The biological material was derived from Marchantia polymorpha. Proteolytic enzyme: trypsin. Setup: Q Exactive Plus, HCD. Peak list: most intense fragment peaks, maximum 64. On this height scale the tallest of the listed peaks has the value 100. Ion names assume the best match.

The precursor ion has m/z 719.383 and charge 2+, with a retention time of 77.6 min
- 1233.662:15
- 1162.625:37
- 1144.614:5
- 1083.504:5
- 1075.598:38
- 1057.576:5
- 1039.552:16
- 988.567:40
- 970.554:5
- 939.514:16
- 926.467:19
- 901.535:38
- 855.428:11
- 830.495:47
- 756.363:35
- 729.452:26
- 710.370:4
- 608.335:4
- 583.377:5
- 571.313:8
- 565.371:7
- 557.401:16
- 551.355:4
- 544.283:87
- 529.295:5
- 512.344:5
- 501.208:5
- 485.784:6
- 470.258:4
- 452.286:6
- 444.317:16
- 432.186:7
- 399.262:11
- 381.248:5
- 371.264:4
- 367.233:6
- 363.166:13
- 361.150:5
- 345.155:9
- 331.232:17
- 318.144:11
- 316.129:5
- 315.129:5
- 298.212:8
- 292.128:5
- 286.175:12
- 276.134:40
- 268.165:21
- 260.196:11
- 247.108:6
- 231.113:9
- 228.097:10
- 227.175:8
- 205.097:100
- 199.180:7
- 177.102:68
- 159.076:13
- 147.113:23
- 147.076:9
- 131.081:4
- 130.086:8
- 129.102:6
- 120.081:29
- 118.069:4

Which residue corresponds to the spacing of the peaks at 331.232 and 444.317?
Gap: 113.085 | Match: leucine or isoleucine (L/I) | Residue mass: 113.084

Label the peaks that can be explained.
147.11,y1
260.20,y2
331.23,y3
444.32,y4
557.40,y5
729.45,y7
830.50,y8
901.54,y9
988.57,y10
1075.60,y11
1162.63,y12
1233.66,y13
205.10,b2
276.13,b3
363.17,b4
129.10,y1-H2O
130.09,y1-NH3
970.55,y10-H2O
485.78,y10-H2O^2+
529.30,y11-H2O^2+
1144.61,y12-H2O
608.34,y13-H2O^2+
345.16,b4-H2O
432.19,b5-H2O
177.10,a2
710.37,precursor-H2O^2+
131.08,AS-CO internal
159.08,AS internal
199.18,IL-CO internal
227.18,IL internal
298.21,ILA internal
120.08,immonium F

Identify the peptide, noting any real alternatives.
1. GFASSSATGDILAIK, 0.99

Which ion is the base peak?
m/z 205.097 is assigned as b2, that is, the first 2 residues (GF), charge 1+.

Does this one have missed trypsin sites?
None.

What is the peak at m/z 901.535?
The m/z 901.535 peak is y9, meaning the last 9 residues (ATGDILAIK), charge 1+.

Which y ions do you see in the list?
y1, y2, y3, y4, y5, y7, y8, y9, y10, y11, y12 and y13.